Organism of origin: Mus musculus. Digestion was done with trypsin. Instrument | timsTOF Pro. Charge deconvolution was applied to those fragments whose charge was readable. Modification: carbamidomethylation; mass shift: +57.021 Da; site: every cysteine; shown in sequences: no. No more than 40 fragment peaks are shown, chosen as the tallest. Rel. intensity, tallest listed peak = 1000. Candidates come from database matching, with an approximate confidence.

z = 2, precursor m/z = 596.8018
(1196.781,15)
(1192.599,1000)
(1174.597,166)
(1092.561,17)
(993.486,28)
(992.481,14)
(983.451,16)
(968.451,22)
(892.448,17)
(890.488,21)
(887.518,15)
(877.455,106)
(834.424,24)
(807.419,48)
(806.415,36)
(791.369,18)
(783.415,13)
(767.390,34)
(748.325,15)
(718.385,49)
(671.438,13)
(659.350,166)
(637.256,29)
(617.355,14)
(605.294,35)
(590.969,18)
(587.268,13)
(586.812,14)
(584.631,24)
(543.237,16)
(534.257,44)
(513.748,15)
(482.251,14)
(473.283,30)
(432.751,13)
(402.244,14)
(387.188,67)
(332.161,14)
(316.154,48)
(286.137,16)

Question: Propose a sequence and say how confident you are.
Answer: K[Lactyl]DAFADAVQR, probability 0.90

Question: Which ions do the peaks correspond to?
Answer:
1192.60	precursor
659.35	y6
877.46	y8
387.19	b3
316.15	b2
534.26	b4
806.42	y7
605.29	b5
473.28	y4
402.24	y3
992.48	y9

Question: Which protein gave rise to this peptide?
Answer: Far upstream element-binding protein 2 (Khsrp, Q3U0V1), residues 72 to 81.

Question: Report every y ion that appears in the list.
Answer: y3, y4, y6, y7, y8 and y9.

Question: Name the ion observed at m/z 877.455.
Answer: Identity of m/z 877.455: y8 - the last 8 residues (AFADAVQR), charge 1+.

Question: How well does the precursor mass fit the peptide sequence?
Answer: Using the theoretical m/z of 596.8015, one obtains an error of +0.5 ppm.